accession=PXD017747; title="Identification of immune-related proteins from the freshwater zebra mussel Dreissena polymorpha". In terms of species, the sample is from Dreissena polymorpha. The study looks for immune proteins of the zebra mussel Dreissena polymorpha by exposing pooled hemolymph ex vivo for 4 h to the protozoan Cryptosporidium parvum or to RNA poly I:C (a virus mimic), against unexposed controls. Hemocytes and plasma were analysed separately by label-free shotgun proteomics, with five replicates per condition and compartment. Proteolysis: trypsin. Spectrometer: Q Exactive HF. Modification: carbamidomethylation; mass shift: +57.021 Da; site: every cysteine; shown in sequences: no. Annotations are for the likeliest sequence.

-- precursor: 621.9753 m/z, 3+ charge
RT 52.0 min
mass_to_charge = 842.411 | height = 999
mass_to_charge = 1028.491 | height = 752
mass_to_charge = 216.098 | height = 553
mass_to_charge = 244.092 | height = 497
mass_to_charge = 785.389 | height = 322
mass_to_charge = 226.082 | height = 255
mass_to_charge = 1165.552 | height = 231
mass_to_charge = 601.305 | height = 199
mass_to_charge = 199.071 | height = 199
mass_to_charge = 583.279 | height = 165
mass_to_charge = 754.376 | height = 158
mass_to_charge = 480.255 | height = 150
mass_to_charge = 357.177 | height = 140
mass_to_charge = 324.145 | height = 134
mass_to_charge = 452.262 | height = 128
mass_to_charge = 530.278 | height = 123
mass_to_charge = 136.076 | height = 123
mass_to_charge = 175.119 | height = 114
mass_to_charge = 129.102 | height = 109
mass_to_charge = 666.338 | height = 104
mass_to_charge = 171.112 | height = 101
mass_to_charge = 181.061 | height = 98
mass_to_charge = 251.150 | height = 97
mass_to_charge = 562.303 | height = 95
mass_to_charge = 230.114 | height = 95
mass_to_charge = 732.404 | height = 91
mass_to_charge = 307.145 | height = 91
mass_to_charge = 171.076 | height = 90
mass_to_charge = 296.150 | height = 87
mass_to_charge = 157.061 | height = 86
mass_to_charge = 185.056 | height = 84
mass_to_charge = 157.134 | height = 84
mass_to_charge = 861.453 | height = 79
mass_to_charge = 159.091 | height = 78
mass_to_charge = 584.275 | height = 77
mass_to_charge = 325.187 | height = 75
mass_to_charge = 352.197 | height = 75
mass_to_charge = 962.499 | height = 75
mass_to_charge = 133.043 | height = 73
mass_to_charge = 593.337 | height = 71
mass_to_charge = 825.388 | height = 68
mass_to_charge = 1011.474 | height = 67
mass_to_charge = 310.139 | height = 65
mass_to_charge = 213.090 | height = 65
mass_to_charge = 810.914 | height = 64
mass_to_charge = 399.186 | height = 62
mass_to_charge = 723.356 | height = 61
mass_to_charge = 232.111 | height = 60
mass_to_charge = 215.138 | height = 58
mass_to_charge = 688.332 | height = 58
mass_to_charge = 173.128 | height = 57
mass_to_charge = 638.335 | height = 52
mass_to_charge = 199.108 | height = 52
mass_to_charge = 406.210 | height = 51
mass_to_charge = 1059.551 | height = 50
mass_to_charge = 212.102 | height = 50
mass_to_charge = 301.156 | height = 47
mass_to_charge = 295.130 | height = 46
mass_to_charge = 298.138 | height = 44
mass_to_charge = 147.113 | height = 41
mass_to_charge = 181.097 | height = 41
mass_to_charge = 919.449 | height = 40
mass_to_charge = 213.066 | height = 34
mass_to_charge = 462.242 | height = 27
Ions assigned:
m/z 159.091: imm. W
m/z 171.112: int(IG)
m/z 175.119: y1
m/z 212.102: int(GAT-H2O)
m/z 215.138: int(TL)
m/z 216.098: a2
m/z 226.082: b2-H2O
m/z 230.114: int(GAT)
m/z 244.092: b2
m/z 251.150: int(LH)
m/z 296.150: int(HW-CO)
m/z 301.156: y5 2+
m/z 324.145: int(HW)
m/z 352.197: int(TLH)
m/z 357.177: b3
m/z 583.279: y10 2+
m/z 584.275: y5-NH3
m/z 601.305: y5
m/z 688.332: y6
m/z 754.376: y14 2+
m/z 785.389: y7
m/z 810.914: y15 2+
m/z 825.388: y8-NH3
m/z 842.411: y8
m/z 1028.491: y9
m/z 1165.552: y10
Match: NEIGATLHWGPSPSQNR
Confidence: secure
Mods: none; Molecular formula: C80H122N26O26; From protein: GH16 domain-containing protein (DPMN_188878, A0A9D4DRI8); Location: 318-334; Species: Dreissena polymorpha